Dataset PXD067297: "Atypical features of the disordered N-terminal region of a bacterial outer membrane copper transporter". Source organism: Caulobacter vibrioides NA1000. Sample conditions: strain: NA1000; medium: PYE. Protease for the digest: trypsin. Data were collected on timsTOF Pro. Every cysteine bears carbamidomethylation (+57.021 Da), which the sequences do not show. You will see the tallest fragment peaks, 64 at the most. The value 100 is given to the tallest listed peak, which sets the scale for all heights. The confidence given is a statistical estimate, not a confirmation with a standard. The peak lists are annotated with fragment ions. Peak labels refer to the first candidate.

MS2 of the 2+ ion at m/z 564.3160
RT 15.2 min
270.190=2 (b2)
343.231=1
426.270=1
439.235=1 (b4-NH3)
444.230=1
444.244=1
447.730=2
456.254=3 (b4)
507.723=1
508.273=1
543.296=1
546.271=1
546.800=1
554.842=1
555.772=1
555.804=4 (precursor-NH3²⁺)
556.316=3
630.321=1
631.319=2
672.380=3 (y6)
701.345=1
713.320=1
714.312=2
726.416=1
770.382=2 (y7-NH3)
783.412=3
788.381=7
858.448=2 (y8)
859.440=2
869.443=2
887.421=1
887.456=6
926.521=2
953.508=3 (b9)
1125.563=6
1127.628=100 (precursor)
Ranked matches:
  LRADLANAQR 0.90
Modified residues: none
Error: -2.9 ppm
Protein match: Chaperone protein ClpB (clpB, Q9A9T4)
Protein positions: 482-491